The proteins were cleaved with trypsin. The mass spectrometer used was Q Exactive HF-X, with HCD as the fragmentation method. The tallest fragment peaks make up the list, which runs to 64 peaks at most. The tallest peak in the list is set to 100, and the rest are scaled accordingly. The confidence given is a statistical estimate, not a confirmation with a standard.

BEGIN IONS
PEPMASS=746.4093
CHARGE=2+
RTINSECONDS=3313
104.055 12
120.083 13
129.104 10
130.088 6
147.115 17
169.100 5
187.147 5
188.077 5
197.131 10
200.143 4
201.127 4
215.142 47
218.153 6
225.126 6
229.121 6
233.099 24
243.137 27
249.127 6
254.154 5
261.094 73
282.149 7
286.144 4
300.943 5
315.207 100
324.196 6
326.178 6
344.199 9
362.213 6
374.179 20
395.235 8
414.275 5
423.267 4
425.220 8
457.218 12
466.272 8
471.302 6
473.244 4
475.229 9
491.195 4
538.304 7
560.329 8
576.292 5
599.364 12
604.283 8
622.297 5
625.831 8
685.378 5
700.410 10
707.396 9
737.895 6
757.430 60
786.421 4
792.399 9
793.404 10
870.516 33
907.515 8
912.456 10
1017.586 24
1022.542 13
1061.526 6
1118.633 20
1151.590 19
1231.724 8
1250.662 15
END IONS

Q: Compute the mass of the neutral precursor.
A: Mass (neutral) 1490.804 Da, computed as (m/z − 1.00728) × 2.

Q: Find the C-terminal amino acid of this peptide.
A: Lysine, symbol K.

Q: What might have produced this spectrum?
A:
  MELTFLGTGAGVPAK - 99%

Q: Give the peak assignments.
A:
y1 147.115
y2 218.153
y3 315.207
y4 414.275
y5 471.302
y7 599.364
y8 700.410
y9 757.430
y10 870.516
y11 1017.586
y12 1118.633
y13 1231.724
b2 261.094
b3 374.179
b4 475.229
b5 622.297
b7 792.399
y1-H2O 129.104
y1-NH3 130.088
y2-H2O 200.143
y2-NH3 201.127
b4-H2O 457.218
b5-H2O 604.283
a2 233.099
p-NH3 2+ 737.895
PA internal 169.100
LT-CO internal 187.147
VP internal 197.131
LT internal 215.142
EL-H2O internal 225.126
EL internal 243.137
TF internal 249.127
GVP internal 254.154
LTF-H2O internal 344.199
LTF internal 362.213
imm M 104.055
imm F 120.083